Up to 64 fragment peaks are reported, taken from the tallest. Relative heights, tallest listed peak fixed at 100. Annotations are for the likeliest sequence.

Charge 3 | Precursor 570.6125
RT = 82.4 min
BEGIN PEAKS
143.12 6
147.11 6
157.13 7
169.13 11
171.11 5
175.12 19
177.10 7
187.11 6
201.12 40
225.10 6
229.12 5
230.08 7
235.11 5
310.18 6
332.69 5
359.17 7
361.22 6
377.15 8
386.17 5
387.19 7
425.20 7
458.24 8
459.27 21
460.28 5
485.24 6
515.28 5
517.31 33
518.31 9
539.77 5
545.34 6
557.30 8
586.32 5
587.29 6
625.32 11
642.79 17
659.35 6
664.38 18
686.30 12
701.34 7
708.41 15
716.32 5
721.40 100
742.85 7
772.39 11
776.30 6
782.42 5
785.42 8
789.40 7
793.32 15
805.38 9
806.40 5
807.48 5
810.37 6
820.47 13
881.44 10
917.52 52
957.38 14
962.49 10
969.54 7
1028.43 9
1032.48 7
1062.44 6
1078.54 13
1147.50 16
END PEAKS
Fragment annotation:
- y1, 175.12
- y2, 361.22
- y4, 517.31
- y5, 664.38
- y5^2, 332.69
- y6, 721.40
- y7, 820.47
- y8, 917.52
- y8^2, 459.27
- y9, 1078.54
- y9^2, 539.77
- b5, 485.24
- b7, 793.32
- b7-NH3, 776.30
- int. ND, 230.08
- int. NDF, 377.15
- int. GVND, 386.17
Proposed peptides:
1. VGVNDFC(cm)PVGFGVK(cm)R	75%
Precursor neutral mass: 1708.816 Da

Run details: Organism(s): Sus scrofa. Sample details: material: vocal fold; treatment: decellularized. Proteolysis was carried out with trypsin. Source instrument: Orbitrap Fusion.